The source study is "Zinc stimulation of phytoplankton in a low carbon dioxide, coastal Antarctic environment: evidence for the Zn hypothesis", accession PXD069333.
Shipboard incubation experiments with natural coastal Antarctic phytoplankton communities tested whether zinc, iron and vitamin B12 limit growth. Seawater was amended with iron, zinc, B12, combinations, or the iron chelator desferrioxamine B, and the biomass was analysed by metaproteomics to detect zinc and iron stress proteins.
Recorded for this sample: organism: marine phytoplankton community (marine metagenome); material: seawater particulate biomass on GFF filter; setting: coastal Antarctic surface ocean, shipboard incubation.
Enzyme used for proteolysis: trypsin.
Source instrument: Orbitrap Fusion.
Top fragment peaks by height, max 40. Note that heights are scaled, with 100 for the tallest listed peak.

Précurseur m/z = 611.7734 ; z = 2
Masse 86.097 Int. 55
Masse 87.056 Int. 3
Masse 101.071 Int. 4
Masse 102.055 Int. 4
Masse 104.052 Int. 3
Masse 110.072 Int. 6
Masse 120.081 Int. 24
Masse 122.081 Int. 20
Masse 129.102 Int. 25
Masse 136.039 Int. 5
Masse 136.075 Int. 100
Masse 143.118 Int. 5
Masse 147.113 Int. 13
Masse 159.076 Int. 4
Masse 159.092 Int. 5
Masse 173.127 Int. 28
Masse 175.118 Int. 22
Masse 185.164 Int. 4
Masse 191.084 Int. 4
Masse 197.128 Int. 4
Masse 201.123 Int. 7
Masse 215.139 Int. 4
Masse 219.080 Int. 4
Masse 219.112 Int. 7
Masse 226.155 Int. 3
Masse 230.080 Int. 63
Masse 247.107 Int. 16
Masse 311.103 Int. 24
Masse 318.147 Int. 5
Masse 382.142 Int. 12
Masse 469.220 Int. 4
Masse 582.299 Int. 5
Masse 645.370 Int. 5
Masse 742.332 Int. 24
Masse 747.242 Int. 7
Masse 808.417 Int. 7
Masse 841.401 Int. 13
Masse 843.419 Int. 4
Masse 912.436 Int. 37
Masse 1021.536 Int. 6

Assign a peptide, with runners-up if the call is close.
YM(ox)AVC(cam)LMYR
Chance of being right: 99%

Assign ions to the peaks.
175.118: y1, 469.220: y3, 582.299: y4, 742.332: y5, 841.401: y6, 912.436: y7, 311.103: b2, 382.142: b3, 247.107: b2-CH4SO, 191.084: internal-M(ox)A-CO, 219.080: internal-M(ox)A, 318.147: internal-M(ox)AV, 86.097: imm(L/I), 104.052: imm(M), 136.075: imm(Y)